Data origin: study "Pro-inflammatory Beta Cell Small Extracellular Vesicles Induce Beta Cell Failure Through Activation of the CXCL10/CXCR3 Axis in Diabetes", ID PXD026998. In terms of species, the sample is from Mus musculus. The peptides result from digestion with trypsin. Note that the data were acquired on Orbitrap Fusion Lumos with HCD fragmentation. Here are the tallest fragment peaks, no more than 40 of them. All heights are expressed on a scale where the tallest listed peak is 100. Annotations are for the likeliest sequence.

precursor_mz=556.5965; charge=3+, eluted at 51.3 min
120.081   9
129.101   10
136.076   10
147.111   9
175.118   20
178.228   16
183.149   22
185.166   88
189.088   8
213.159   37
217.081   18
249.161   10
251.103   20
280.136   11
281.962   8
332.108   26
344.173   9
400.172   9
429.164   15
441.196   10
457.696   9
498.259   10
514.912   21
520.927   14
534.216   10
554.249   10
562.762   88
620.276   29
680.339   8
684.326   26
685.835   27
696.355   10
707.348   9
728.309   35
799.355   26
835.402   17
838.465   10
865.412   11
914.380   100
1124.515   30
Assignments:
mz,ion
175.118,y1
185.166,a2
189.088,int SE-CO
213.159,b2
217.081,int SE
332.108,int SED
400.172,y6++
429.164,int SEDP
441.196,int DPIN[+0.9840]
457.696,y7++
498.259,y3
554.249,y9-NH3++
562.762,y9++
620.276,y10++
684.326,y5
728.309,y12++
799.355,y6
914.380,y7
1124.515,y9
Interpretation: LVSEDPIN[+0.9840]DGEWHR
Match probability: 99%
Formula: C72H106N20O26
Precursor error: +5.4 ppm
Order taken from the database: L1-V2, S3-E4, P6-I7, G10-E11, W12-H13